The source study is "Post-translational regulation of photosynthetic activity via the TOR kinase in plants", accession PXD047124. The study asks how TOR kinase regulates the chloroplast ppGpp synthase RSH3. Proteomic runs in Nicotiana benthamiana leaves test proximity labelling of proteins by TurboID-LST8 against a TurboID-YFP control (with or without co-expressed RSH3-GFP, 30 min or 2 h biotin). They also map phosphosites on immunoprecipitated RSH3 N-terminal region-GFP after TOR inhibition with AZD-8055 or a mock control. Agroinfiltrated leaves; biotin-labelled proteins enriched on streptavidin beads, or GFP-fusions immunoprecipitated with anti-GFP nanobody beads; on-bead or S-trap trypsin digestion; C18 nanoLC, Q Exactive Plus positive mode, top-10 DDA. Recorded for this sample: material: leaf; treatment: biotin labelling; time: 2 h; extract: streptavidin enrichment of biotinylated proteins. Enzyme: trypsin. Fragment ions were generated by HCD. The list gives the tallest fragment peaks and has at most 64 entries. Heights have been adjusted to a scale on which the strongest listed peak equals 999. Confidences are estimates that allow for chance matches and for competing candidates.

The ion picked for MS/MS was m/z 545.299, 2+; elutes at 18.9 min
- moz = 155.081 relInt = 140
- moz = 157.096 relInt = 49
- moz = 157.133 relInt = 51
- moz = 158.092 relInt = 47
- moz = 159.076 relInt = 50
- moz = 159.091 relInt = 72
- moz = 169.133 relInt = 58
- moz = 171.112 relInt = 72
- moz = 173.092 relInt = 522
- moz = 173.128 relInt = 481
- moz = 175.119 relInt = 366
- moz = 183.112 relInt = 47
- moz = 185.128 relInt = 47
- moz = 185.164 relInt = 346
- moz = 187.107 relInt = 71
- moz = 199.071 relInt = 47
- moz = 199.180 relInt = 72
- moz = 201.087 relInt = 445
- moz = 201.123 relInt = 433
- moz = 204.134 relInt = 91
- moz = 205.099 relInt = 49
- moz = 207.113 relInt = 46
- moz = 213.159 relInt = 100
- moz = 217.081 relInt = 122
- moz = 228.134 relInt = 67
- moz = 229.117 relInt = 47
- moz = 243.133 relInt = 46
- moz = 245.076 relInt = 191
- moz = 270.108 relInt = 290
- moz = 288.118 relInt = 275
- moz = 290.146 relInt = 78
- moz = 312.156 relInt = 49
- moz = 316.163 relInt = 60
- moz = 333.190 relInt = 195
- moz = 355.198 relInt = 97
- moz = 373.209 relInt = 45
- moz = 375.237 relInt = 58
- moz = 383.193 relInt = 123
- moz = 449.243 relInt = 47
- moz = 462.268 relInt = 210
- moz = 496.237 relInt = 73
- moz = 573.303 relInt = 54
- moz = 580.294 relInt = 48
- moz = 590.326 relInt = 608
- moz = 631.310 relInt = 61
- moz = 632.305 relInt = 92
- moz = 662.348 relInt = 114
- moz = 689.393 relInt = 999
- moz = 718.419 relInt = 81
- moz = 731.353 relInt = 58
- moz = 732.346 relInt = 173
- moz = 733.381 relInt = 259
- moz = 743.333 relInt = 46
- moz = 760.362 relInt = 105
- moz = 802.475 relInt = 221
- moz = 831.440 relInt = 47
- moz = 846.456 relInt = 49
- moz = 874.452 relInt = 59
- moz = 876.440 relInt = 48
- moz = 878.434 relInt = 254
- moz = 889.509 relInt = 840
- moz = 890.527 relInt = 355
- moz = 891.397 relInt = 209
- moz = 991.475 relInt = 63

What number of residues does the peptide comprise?
The peptide has 10 residues.

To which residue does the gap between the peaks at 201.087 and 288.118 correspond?
Gap 87.031: serine (S), residue mass 87.032.

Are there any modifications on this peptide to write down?
None to report.

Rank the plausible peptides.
{"AESIVQSTVR": 0.99}

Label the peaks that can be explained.
175.12 (y1), 375.24 (y3), 462.27 (y4), 590.33 (y5), 689.39 (y6), 802.48 (y7), 889.51 (y8), 201.09 (b2), 288.12 (b3), 158.09 (y1-NH3), 573.30 (y5-NH3), 270.11 (b3-H2O), 383.19 (b4-H2O), 173.09 (a2), 173.13 (internal SI-CO), 183.11 (internal SI-H2O), 185.16 (internal IV-CO), 199.07 (internal ES-H2O), 201.12 (internal SI), 213.16 (internal IV), 217.08 (internal ES), 228.13 (internal VQ)

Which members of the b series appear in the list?
b2 and b3.